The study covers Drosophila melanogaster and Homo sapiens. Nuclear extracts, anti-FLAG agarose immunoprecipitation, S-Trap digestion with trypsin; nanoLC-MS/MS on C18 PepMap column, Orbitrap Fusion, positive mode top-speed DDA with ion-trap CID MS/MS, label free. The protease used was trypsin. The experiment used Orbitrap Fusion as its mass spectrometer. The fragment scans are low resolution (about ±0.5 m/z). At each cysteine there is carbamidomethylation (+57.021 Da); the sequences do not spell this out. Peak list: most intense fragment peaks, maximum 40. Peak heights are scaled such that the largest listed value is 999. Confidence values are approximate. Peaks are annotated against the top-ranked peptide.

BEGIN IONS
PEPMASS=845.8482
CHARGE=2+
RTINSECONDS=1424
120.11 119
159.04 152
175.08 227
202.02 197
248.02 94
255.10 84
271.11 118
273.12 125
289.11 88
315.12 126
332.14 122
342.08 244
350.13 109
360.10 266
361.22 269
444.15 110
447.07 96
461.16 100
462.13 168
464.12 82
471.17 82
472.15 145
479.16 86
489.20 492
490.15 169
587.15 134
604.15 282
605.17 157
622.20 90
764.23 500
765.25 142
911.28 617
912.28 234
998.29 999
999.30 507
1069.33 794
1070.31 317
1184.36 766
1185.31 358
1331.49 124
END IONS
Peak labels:
* 175.08 = y1
* 361.22 = y2
* 489.20 = y3
* 764.23 = y5
* 911.28 = y6
* 998.29 = y7
* 1069.33 = y8
* 1184.36 = y9
* 1331.49 = y10
* 273.12 = b3
* 360.10 = b4
* 622.20 = b6
* 471.17 = y3-H2O
* 472.15 = y3-NH3
* 587.15 = y4-NH3
* 255.10 = b3-H2O
* 342.08 = b4-H2O
* 332.14 = a4
* 479.16 = a5
* 604.15 = b6-H2O or y4
* 120.11 = Imm-F
* 765.25 = y5 13C
* 912.28 = y6 13C
* 999.30 = y7 13C
* 1070.31 = y8 13C
* 1185.31 = y9 13C
Rank 1: ASNSFDASFCDQWR
Reliability: 99%
PTMs: only the fixed ones | Molecular formula: C72H99N21O25S | Calculated monoisotopic mass: 1689.6842 Da | Error: -1.4 ppm | Intensity explained: 82% | Protein: Telomere-associated protein RIF1 (Rif1, Q9XZ34) | Order taken from the database: A1-N3, C10-D11